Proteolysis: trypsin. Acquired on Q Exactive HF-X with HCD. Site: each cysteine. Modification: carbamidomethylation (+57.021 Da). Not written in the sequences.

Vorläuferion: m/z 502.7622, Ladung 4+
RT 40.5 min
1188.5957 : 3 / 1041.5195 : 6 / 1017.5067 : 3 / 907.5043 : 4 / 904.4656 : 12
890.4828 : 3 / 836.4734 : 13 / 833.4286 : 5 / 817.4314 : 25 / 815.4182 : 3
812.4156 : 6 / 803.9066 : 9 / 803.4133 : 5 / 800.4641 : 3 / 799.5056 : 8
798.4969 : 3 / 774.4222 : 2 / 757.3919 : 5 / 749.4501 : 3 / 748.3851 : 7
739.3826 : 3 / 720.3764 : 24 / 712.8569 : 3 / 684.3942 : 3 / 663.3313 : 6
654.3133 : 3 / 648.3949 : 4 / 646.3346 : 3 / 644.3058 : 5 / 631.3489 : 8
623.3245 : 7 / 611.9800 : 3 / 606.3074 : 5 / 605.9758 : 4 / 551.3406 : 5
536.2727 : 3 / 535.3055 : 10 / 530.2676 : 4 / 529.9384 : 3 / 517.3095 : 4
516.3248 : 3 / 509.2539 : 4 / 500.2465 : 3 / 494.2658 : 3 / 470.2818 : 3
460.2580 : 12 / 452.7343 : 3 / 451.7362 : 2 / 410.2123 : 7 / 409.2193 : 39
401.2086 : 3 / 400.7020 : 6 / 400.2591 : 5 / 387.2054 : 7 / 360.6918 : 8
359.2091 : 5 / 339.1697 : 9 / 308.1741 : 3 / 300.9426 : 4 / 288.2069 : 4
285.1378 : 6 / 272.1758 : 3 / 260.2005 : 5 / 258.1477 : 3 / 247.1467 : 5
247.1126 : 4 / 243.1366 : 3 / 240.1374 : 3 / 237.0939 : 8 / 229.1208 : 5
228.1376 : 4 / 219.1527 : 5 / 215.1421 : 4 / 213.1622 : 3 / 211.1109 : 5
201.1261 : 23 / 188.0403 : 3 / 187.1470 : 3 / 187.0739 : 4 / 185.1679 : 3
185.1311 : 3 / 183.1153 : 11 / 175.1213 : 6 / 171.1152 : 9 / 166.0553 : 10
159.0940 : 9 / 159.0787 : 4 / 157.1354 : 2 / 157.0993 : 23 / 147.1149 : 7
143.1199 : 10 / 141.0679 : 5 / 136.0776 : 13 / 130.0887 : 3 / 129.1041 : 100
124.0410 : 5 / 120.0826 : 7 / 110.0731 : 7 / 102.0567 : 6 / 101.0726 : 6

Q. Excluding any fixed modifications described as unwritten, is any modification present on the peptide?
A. No, there is none to report.

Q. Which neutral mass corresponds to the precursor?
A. 2007.020 Da; that is (m/z − 1.00728) times 4.

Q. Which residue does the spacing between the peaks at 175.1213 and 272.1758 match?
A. The two peaks differ by 97.0545; this matches proline (P), residue mass 97.0528.

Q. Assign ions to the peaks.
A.
101.07 Q immonium
102.06 E immonium
110.07 H immonium
120.08 F immonium
129.10 a2
136.08 Y immonium
143.12 AV-CO internal
157.10 b2
171.12 AV internal
175.12 y1
201.13 VE-CO internal
211.11 VE-H2O internal
228.14 VQ internal
229.12 VE internal
258.15 a3
272.18 y2
285.14 HF internal
308.17 AVH internal
359.21 y3
360.69 y6^2+
400.70 y7-NH3^2+
409.22 y7^2+
452.73 y8^2+
460.26 y4
611.98 b17^3+
623.32 y5
663.33 y11^2+
720.38 y6
739.38 y13-H2O^2+
748.39 y13^2+
803.41 b8-NH3
803.91 y14-NH3^2+
812.42 y14^2+
817.43 y7
904.47 y8
1041.52 y9
1188.60 y10

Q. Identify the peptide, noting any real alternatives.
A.
1. GVEVQAVHFHSPPYTSPR	almost certain, 99%